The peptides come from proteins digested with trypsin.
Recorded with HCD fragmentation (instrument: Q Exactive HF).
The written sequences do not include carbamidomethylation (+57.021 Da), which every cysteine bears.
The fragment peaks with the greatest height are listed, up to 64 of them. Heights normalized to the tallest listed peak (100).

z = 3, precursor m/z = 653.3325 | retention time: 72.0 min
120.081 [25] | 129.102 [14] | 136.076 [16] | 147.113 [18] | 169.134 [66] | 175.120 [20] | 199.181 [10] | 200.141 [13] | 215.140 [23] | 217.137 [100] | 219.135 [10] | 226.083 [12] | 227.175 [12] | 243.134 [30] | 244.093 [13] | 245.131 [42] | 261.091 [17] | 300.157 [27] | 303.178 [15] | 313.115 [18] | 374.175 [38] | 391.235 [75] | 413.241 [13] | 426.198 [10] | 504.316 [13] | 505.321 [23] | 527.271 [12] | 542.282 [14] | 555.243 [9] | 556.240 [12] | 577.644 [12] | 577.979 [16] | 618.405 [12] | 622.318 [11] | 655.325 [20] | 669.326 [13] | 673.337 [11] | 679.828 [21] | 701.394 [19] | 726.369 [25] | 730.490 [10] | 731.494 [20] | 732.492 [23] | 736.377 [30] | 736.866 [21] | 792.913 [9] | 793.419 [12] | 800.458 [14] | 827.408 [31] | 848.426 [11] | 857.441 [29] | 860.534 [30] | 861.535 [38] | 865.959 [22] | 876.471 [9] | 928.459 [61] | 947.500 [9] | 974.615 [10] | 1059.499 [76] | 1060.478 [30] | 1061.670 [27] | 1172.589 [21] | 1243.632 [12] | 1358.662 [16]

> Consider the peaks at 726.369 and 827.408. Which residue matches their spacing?
The two peaks differ by 101.039; this matches threonine (T), residue mass 101.048.

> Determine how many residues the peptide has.
Peptide length = 17 residues.

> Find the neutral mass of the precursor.
Multiplying (m/z − 1.00728) by 3 gives a neutral mass of 1956.976 Da.

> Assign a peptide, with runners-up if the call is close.
IMEIIDAIMTTAQSHQR - high, 99%

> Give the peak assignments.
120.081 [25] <?> | 129.102 [14] <?> | 136.076 [16] <?> | 147.113 [18] <?> | 169.134 [66] <?> | 175.120 [20] <y1> | 199.181 [10] <internal II-CO> | 200.141 [13] <?> | 215.140 [23] <internal EI-CO> | 217.137 [100] <a2> | 219.135 [10] <?> | 226.083 [12] <?> | 227.175 [12] <internal II> | 243.134 [30] <internal EI> | 244.093 [13] <?> | 245.131 [42] <b2> | 261.091 [17] <internal ME> | 300.157 [27] <internal IDA> | 303.178 [15] <y2> | 313.115 [18] <?> | 374.175 [38] <b3> | 391.235 [75] <?> | 413.241 [13] <internal IIDA> | 426.198 [10] <?> | 504.316 [13] <?> | 505.321 [23] <?> | 527.271 [12] <y4> | 542.282 [14] <?> | 555.243 [9] <?> | 556.240 [12] <?> | 577.644 [12] <?> | 577.979 [16] <?> | 618.405 [12] <?> | 622.318 [11] <y11++> | 655.325 [20] <y5> | 669.326 [13] <?> | 673.337 [11] <?> | 679.828 [21] <y12++> | 701.394 [19] <?> | 726.369 [25] <y6> | 730.490 [10] <?> | 731.494 [20] <?> | 732.492 [23] <?> | 736.377 [30] <y13++> | 736.866 [21] <?> | 792.913 [9] <y14++> | 793.419 [12] <y14++ isotope> | 800.458 [14] <?> | 827.408 [31] <y7> | 848.426 [11] <y15-H2O++> | 857.441 [29] <y15++> | 860.534 [30] <?> | 861.535 [38] <?> | 865.959 [22] <?> | 876.471 [9] <?> | 928.459 [61] <y8> | 947.500 [9] <?> | 974.615 [10] <?> | 1059.499 [76] <y9> | 1060.478 [30] <?> | 1061.670 [27] <?> | 1172.589 [21] <y10> | 1243.632 [12] <y11> | 1358.662 [16] <y12>